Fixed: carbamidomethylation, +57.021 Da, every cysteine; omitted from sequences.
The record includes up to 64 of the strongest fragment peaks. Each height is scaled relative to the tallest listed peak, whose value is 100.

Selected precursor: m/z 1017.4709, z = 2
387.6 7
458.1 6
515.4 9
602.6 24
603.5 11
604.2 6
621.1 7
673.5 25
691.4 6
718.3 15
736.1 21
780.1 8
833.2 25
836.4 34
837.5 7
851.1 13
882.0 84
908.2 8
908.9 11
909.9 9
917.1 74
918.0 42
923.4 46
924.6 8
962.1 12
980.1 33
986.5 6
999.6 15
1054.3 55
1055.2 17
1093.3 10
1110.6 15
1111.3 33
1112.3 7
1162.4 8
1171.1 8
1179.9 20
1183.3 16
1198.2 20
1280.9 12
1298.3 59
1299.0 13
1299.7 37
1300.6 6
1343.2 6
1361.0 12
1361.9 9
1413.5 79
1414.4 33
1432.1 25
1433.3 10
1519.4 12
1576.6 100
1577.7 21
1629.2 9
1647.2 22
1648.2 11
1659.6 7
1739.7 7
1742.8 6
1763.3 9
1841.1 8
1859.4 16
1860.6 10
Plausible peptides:
1) TVAWYDN[Deamidated]EMSYASQLVR, 99%
Calculated monoisotopic mass: 2032.9200 Da
Error: +3.5 ppm
Share of listed intensity explained: 69%
Source protein: Glyceraldehyde-3-phosphate dehydrogenase (C8U37_105161, A0A2T5IN64)
Position in protein: 309-325
Neutral mass: 2032.927 Da
Order taken from the database: T1-V2, A12-S13, Q14-R17
Peaks accounted for: 1576.6 is y13; 882.0 is y14^2; 1413.5 is y12; 917.1 is y15^2; 1298.3 is y11; 1054.3 is y9; 923.4 is y8; 836.4 is y7; 1111.3 is b9; 1414.4 is y12 M+1; 980.1 is b8; 833.2 is b7-H2O; 673.5 is y6; 1577.7 is y13 M+1; 736.1 is b6; 1198.2 is b10; 1055.2 is y9 M+1; 1183.3 is y10; 718.3 is b6-H2O; 851.1 is b7; 1519.4 is b13; 962.1 is b8-H2O; 1093.3 is b9-H2O; 515.4 is y4; 908.2 is y15-H2O^2; 924.6 is y8 M+1; 1112.3 is b9 M+1; 837.5 is y7 M+1; 621.1 is b5; 458.1 is b4; 1343.2 is b11-H2O; 604.2 is b5-NH3; 1742.8 is b15-H2O

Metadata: Organism(s): Trichococcus patagoniensis. Sample details: strain: DSM 18806T; material: cells; treatment: growth at 30 °C; extract: French press lysate, in-gel tryptic digest; fraction: gel slice c. The proteins underwent trypsin digestion. These are CID spectra acquired on LTQ Orbitrap. The fragment scans are low resolution (about ±0.5 m/z).